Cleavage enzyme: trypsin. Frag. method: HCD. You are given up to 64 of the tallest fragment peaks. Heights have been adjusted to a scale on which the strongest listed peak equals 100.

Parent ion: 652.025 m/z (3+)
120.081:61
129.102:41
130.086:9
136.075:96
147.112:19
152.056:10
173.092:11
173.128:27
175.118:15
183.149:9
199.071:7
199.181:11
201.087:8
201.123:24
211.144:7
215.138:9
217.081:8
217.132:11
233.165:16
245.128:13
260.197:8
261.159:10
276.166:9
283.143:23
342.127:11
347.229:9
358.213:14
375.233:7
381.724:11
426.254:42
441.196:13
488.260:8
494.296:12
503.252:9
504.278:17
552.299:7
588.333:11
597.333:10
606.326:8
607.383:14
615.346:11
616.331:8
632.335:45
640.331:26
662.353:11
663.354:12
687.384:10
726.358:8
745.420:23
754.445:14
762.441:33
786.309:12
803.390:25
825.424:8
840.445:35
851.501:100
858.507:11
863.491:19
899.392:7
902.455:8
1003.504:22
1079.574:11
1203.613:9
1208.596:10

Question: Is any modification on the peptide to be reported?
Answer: Modifications to report: none.

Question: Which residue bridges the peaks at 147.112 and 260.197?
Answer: The residue matching the gap of 113.085 is leucine or isoleucine (L/I), residue mass 113.084.

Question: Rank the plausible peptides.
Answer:
1) LFTASLIESETPLYELK - 0.90

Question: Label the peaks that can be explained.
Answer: 120.081: Imm-F, 129.102: y1-H2O, 130.086: y1-NH3, 136.075: Imm-Y, 147.112: y1, 233.165: a2, 260.197: y2, 261.159: b2, 381.724: y6++, 488.260: y8-NH3++, 503.252: internal-PLYE, 552.299: y4, 615.346: b6-H2O, 616.331: internal-PLYEL, 745.420: y6-NH3, 762.441: y6, 863.491: y7, 1079.574: y9, 1208.596: y10
Looks chimeric with: FYPEDVSEELIQEVTR (3+, m/z 651.99): 175.118: y1, 276.166: y2, 375.233: y3, 504.278: y4, 632.335: y5, 858.507: y7